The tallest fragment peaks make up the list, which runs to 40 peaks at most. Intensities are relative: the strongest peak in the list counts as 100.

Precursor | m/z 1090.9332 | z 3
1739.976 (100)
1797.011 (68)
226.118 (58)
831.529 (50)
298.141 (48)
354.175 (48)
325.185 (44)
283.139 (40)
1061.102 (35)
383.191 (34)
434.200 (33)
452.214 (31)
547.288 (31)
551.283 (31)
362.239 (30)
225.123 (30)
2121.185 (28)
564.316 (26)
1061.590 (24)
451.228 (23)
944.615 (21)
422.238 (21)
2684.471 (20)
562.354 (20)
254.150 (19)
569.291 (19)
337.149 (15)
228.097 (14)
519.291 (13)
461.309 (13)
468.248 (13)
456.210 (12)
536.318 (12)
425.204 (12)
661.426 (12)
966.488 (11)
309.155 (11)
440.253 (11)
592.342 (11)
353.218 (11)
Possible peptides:
1. ELGTSVPANAPLPQVGPPTEEEIIGLVTVSKK - fairly confident
Modified residues: none; Theoretical neutral mass: 3269.7759 Da; Mass error: +0.6 ppm; Intensity explained: 69%; Cleavages seen: 10 of 31; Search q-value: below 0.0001; From protein: ARD/ARD' family protein (BG04_3367, A0A0B6ANK4); Position in protein: 125-156
Annotation: 225.123 [b2-H2O], 226.118 [int(PQ)], 254.150 [int(VGP)], 283.139 [int(PAN)], 325.185 [int(PQV)], 354.175 [int(PANA)], 362.239 [y3], 383.191 [b4-H2O], 425.204 [int(PPTE)], 451.228 [int(PANAP)], 461.309 [y4], 562.354 [y5], 564.316 [int(PANAPL)], 569.291 [b6-H2O], 592.342 [int(PLPQVG)], 661.426 [y6], 831.529 [y8], 944.615 [y9], 1061.102 [y20^2+], 1739.976 [y16], 1797.011 [y17], 2121.185 [y20], 2684.471 [y26]

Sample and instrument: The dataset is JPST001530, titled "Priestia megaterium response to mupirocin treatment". The analysed material came from Priestia megaterium NBRC 15308 = ATCC 14581. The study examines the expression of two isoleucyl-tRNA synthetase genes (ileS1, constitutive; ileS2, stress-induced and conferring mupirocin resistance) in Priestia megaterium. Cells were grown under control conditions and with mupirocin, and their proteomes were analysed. Enzymatic digestion was performed using trypsin. For these measurements the instrument was Q Exactive.